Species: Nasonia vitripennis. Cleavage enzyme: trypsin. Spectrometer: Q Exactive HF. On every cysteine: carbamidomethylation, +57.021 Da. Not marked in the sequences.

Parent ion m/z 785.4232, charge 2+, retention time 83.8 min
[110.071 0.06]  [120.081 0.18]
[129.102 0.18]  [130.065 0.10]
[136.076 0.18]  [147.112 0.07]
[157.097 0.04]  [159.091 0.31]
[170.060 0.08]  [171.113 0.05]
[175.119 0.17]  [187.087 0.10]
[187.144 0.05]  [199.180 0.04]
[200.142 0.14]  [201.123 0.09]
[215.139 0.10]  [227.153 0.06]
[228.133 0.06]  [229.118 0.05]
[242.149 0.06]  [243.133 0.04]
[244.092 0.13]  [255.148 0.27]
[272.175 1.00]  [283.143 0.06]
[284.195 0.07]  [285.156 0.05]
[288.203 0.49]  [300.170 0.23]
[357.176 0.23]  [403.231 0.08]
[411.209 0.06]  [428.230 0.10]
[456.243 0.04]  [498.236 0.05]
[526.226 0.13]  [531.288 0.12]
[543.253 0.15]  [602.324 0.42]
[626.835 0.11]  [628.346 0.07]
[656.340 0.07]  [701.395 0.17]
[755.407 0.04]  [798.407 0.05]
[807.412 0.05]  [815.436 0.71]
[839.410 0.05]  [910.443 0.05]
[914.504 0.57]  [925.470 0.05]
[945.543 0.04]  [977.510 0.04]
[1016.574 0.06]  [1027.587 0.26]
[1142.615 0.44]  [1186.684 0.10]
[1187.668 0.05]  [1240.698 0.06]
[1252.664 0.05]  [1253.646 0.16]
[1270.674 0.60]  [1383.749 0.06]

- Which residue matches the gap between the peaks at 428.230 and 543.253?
  Subtraction gives 115.023, which matches the residue mass of aspartate (D) (115.027).

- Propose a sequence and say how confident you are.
  #1 WIQDLVNVAQDLR (confidence 0.99)

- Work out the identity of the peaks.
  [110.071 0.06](?)  [120.081 0.18](?)
[129.102 0.18](?)  [130.065 0.10](?)
[136.076 0.18](?)  [147.112 0.07](?)
[157.097 0.04](?)  [159.091 0.31](imm. W)
[170.060 0.08](?)  [171.113 0.05](internal VA)
[175.119 0.17](y1)  [187.087 0.10](?)
[187.144 0.05](?)  [199.180 0.04](?)
[200.142 0.14](?)  [201.123 0.09](internal DL-CO)
[215.139 0.10](?)  [227.153 0.06](?)
[228.133 0.06](?)  [229.118 0.05](internal DL)
[242.149 0.06](internal IQ)  [243.133 0.04](?)
[244.092 0.13](internal QD)  [255.148 0.27](?)
[272.175 1.00](a2)  [283.143 0.06](?)
[284.195 0.07](?)  [285.156 0.05](internal NVA)
[288.203 0.49](y2)  [300.170 0.23](b2)
[357.176 0.23](internal IQD)  [403.231 0.08](y3)
[411.209 0.06](?)  [428.230 0.10](b3)
[456.243 0.04](internal QDLV)  [498.236 0.05](?)
[526.226 0.13](b4-NH3)  [531.288 0.12](y4)
[543.253 0.15](b4)  [602.324 0.42](y5)
[626.835 0.11](y11-H2O 2+)  [628.346 0.07](a5)
[656.340 0.07](b5)  [701.395 0.17](y6)
[755.407 0.04](b6)  [798.407 0.05](y7-NH3)
[807.412 0.05](?)  [815.436 0.71](y7)
[839.410 0.05](?)  [910.443 0.05](?)
[914.504 0.57](y8)  [925.470 0.05](?)
[945.543 0.04](?)  [977.510 0.04](?)
[1016.574 0.06](?)  [1027.587 0.26](y9)
[1142.615 0.44](y10)  [1186.684 0.10](?)
[1187.668 0.05](?)  [1240.698 0.06](?)
[1252.664 0.05](y11-H2O)  [1253.646 0.16](y11-NH3)
[1270.674 0.60](y11)  [1383.749 0.06](y12)